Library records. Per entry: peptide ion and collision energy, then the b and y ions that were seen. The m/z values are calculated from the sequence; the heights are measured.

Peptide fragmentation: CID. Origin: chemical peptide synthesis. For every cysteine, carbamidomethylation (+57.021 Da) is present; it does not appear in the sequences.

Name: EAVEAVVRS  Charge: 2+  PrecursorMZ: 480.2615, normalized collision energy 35
[201.087,73] "b(2)"
[262.151,329] "y(2)"
[300.155,134] "b(3)"
[330.687,37] "y(6)++"
[361.219,548] "y(3)"
[380.222,85] "y(7)++"
[415.740,61] "y(8)++"
[427.740,999] "b(8)++"
[429.198,85] "b(4)"
[460.288,366] "y(4)"
[500.235,37] "b(5)"
[531.325,268] "y(5)"
[599.304,85] "b(6)"
[660.367,231] "y(6)"
[698.372,73] "b(7)"
[759.436,85] "y(7)"
[830.473,37] "y(8)"
[854.473,24] "b(8)"

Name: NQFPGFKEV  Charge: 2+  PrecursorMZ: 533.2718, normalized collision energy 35
[243.109,380] "b(2)"
[247.129,20] "y(2)"
[375.224,110] "y(3)"
[390.177,619] "b(3)"
[410.211,10] "b(7)++"
[412.221,10] "y(7)++"
[474.732,330] "b(8)++"
[476.250,20] "y(8)++"
[487.230,30] "b(4)"
[522.292,20] "y(4)"
[579.314,30] "y(5)"
[676.366,999] "y(6)"
[691.320,90] "b(6)"
[819.415,60] "b(7)"
[823.435,519] "y(7)"
[948.457,80] "b(8)"

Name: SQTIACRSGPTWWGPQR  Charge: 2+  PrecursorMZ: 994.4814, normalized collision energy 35
[317.146,81] "b(3)"
[400.230,54] "y(3)"
[452.719,27] "b(8)++"
[457.252,419] "y(4)"
[481.230,27] "b(9)++"
[501.267,40] "b(5)"
[586.286,13] "y(10)++"
[643.331,607] "y(5)"
[661.297,13] "b(6)"
[664.336,108] "y(11)++"
[673.320,54] "b(12)++"
[744.352,81] "y(12)++"
[766.359,54] "b(13)++"
[817.398,378] "b(7)"
[829.410,324] "y(6)"
[836.412,149] "y(14)++"
[843.396,13] "b(15)++"
[886.936,189] "y(15)++"
[904.431,270] "b(8)"
[907.426,54] "b(16)++"
[930.458,230] "y(7)"
[950.965,230] "y(16)++"
[961.452,351] "b(9)"
[1027.511,432] "y(8)"
[1058.505,54] "b(10)"
[1084.532,770] "y(9)"
[1159.552,216] "b(11)"
[1171.564,999] "y(10)"
[1327.665,40] "y(11)"
[1345.632,257] "b(12)"
[1487.696,81] "y(12)"
[1531.711,459] "b(13)"
[1588.733,230] "b(14)"
[1813.844,149] "b(16)"

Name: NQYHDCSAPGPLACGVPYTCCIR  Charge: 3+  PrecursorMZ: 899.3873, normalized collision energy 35
[436.691,20] "y(6)++"
[485.218,90] "y(7)++"
[608.264,30] "y(4)"
[643.278,20] "y(10)++"
[670.788,40] "b(12)++"
[706.307,80] "b(13)++"
[709.312,50] "y(5)"
[783.865,20] "y(13)++"
[786.322,90] "b(14)++"
[814.833,80] "b(15)++"
[860.902,320] "y(15)++"
[864.367,989] "b(16)++"
[872.375,30] "y(6)"
[969.428,999] "y(7)"
[976.358,240] "b(8)"
[994.425,20] "b(18)++"
[1044.949,30] "b(19)++"
[1068.496,30] "y(8)"
[1124.964,10] "b(20)++"
[1125.518,70] "y(9)"
[1130.432,10] "b(10)"
[1261.521,20] "b(22)++"
[1285.549,50] "y(10)"
[1340.569,20] "b(12)"
[1356.586,20] "y(11)"
[1411.606,20] "b(13)"
[1727.726,30] "b(16)"

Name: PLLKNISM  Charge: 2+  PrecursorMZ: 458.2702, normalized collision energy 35
[150.058,150] "y(1)"
[211.144,330] "b(2)"
[237.090,250] "y(2)"
[324.228,100] "b(3)"
[340.229,30] "b(6)++"
[350.174,10] "y(3)"
[383.745,290] "b(7)++"
[409.744,20] "y(7)++"
[452.323,20] "b(4)"
[566.366,40] "b(5)"
[592.312,190] "y(5)"
[679.450,330] "b(6)"
[705.396,999] "y(6)"
[766.482,370] "b(7)"
[818.480,140] "y(7)"

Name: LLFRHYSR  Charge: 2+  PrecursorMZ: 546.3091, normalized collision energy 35
[175.119,519] "y(1)"
[227.175,200] "b(2)"
[262.151,240] "y(2)"
[281.640,80] "y(4)++"
[359.691,80] "y(5)++"
[374.244,80] "b(3)"
[415.737,160] "b(6)++"
[425.214,599] "y(3)"
[433.225,400] "y(6)++"
[459.253,559] "b(7)++"
[489.767,280] "y(7)++"
[530.345,559] "b(4)"
[562.273,999] "y(4)"
[667.404,240] "b(5)"
[718.374,40] "y(5)"
[830.467,320] "b(6)"
[865.443,40] "y(6)"
[917.499,599] "b(7)"

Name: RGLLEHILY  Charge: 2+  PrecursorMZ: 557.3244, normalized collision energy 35
[182.081,190] "y(1)"
[295.165,110] "y(2)"
[353.703,430] "b(6)++"
[408.249,20] "y(3)"
[410.245,879] "b(7)++"
[440.298,30] "b(4)"
[466.787,999] "b(8)++"
[479.274,80] "y(8)++"
[545.308,30] "y(4)"
[569.341,50] "b(5)"
[674.351,40] "y(5)"
[706.399,210] "b(6)"
[787.435,40] "y(6)"
[819.484,230] "b(7)"
[932.568,260] "b(8)"
[957.540,10] "y(8)"

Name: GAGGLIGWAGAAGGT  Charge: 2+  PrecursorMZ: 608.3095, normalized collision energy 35
[186.087,20] "b(3)"
[234.108,30] "y(3)"
[243.109,30] "b(4)"
[305.146,80] "y(4)"
[356.193,270] "b(5)"
[376.183,90] "y(5)"
[433.204,260] "y(6)"
[469.277,849] "b(6)"
[504.241,869] "y(7)"
[526.298,210] "b(7)"
[690.321,160] "y(8)"
[712.378,949] "b(8)"
[747.342,999] "y(9)"
[783.415,410] "b(9)"
[840.436,120] "b(10)"
[860.426,370] "y(10)"
[911.473,240] "b(11)"
[973.510,40] "y(11)"
[982.510,360] "b(12)"
[1030.532,50] "y(12)"
[1039.532,70] "b(13)"
[1096.553,150] "b(14)"

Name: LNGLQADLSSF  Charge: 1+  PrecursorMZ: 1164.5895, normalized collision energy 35
[453.234,63] "y(4)"
[526.298,139] "b(5)"
[568.261,38] "y(5)"
[597.336,101] "b(6)"
[639.298,114] "y(6)"
[712.362,519] "b(7)"
[767.357,329] "y(7)"
[825.446,974] "b(8)"
[912.479,999] "b(9)"
[937.463,253] "y(9)"
[999.511,708] "b(10)"
[1051.505,126] "y(10)"

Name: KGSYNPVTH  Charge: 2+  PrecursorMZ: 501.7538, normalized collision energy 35
[156.077,290] "y(1)"
[186.124,30] "b(2)"
[257.124,380] "y(2)"
[356.193,40] "y(3)"
[365.680,20] "y(6)++"
[373.695,20] "b(7)++"
[409.196,20] "y(7)++"
[424.219,290] "b(8)++"
[436.219,150] "b(4)"
[437.706,40] "y(8)++"
[453.246,360] "y(4)"
[550.262,140] "b(5)"
[567.289,80] "y(5)"
[647.315,50] "b(6)"
[730.352,70] "y(6)"
[746.383,779] "b(7)"
[817.384,110] "y(7)"
[847.431,999] "b(8)"
[874.405,609] "y(8)"

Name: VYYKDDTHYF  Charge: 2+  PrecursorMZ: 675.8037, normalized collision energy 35
[263.139,160] "b(2)"
[329.150,230] "y(2)"
[426.202,90] "b(3)"
[443.203,10] "b(7)++"
[463.206,40] "y(7)++"
[466.208,80] "y(3)"
[511.733,729] "b(8)++"
[544.738,410] "y(8)++"
[554.297,40] "b(4)"
[567.256,420] "y(4)"
[593.264,999] "b(9)++"
[626.269,260] "y(9)++"
[669.324,40] "b(5)"
[682.283,20] "y(5)"
[784.351,440] "b(6)"
[797.310,290] "y(6)"
[885.399,60] "b(7)"
[925.405,220] "y(7)"
[1022.458,460] "b(8)"
[1088.468,340] "y(8)"
[1251.532,10] "y(9)"